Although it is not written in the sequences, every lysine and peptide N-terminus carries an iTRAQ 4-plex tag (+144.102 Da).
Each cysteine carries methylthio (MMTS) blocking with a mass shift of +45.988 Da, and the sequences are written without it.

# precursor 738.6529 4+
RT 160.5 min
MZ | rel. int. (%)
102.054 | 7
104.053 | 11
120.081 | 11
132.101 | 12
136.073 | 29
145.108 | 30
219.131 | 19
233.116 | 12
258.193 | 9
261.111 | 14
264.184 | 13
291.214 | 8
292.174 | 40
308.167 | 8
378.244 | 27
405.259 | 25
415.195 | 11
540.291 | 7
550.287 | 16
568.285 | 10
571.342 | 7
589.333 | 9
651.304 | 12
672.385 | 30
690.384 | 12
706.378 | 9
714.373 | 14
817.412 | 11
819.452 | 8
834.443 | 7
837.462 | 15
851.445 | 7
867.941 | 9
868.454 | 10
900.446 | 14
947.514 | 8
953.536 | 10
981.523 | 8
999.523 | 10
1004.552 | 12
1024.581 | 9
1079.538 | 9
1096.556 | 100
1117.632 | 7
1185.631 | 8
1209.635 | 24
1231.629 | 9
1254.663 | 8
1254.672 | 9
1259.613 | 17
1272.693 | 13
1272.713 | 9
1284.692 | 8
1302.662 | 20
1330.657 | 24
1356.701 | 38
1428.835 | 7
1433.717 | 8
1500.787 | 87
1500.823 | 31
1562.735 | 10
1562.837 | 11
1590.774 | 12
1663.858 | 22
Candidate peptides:
#1 IPSFTFITSEPYIGHLGIQGVGDSK (low)
#2 IPSFTFITSEPYLGHLGIQGVGDSK (low)
Mass alone cannot separate the I and L versions.
Assignments, taking the likeliest candidate: 672.385 (b5-H2O) | 145.108 (whole tag) | 136.073 (immonium Y) | 378.244 (y2) | 550.287 (y4) | 837.462 (b6) | 1004.552 (y9) | 690.384 (b5) | 817.412 (y7-NH3) | 120.081 (immonium F) | 568.285 (PYIGH internal) | 589.333 (b4) | 706.378 (y6) | 1254.672 (y11) | 258.193 (b1) | 291.214 (y1) | 947.514 (y8) | 819.452 (b6-H2O) | 834.443 (y7) | 102.054 (immonium E) | 1117.632 (y10) | 571.342 (b4-H2O)

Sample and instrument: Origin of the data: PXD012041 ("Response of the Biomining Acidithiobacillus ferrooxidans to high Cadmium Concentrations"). The sample material stems from Acidithiobacillus ferrooxidans ATCC 53993. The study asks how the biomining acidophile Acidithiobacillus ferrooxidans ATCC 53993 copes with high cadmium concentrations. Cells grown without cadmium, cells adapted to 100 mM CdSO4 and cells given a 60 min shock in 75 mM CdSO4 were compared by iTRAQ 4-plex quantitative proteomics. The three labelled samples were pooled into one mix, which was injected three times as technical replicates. Conditions of this sample: strain: ATCC 53993; material: cells; itraq mix: control (114), adapted to 100 mM CdSO4 (115), 60 min shock in 75 mM CdSO4 (116). Proteolysis: trypsin. Recorded on TripleTOF 5600.